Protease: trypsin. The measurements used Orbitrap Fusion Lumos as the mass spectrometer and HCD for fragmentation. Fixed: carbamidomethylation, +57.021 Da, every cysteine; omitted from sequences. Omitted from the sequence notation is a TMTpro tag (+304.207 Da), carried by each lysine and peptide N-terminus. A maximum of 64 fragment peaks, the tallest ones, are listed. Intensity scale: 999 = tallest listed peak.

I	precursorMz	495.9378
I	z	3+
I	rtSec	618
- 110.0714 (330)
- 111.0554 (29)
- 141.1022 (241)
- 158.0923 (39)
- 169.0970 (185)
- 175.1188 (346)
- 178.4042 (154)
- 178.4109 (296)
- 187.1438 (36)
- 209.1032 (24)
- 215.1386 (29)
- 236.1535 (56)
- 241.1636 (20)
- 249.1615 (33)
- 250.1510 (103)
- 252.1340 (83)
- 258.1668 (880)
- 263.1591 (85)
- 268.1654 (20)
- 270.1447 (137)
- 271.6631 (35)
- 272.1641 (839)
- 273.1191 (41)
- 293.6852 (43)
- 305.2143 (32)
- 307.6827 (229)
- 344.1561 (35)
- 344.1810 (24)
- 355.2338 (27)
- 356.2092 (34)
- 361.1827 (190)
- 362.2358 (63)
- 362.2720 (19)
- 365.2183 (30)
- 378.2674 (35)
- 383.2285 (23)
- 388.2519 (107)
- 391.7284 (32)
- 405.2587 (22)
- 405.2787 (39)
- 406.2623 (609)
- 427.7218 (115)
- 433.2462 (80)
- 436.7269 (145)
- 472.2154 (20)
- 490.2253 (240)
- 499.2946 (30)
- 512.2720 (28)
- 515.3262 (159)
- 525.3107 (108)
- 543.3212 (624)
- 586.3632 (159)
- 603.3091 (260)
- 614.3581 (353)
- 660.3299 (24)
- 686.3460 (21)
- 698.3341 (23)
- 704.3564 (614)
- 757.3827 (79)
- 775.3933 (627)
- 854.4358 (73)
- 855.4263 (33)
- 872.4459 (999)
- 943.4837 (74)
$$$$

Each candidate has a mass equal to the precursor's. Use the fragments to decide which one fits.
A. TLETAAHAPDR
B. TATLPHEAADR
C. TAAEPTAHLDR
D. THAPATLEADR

Answer: D
The number of matched b and y ions is 2 for A, 4 for B, 2 for C and 16 for D.

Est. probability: 0.99
What each peak is:
y1	175.1188
y3	361.1827
y4	490.2253
y5	603.3091
y6	704.3564
y7	775.3933
y8	872.4459
y8^2+	436.7269
y9	943.4837
b1	406.2623
b2	543.3212
b2^2+	272.1641
b3	614.3581
b3^2+	307.6827
b4^2+	356.2092
b5^2+	391.7284
y1-NH3	158.0923
y2-NH3	273.1191
y3-NH3	344.1561
y4-H2O	472.2154
y6-H2O	686.3460
y7-H2O	757.3827
y8-H2O	854.4358
y8-NH3	855.4263
y8-H2O^2+	427.7218
b2-H2O	525.3107
b2-H2O^2+	263.1591
b6-H2O^2+	433.2462
a1	378.2674
a2	515.3262
a3	586.3632
internal AP-CO	141.1022
internal AP	169.0970
internal TL-CO	187.1438
internal HA	209.1032
internal TL	215.1386
internal PAT-H2O	252.1340
internal PAT	270.1447
internal TLE	344.1810
internal PATL	383.2285
internal PATLE	512.2720
immonium H	110.0714
intact tag	305.2143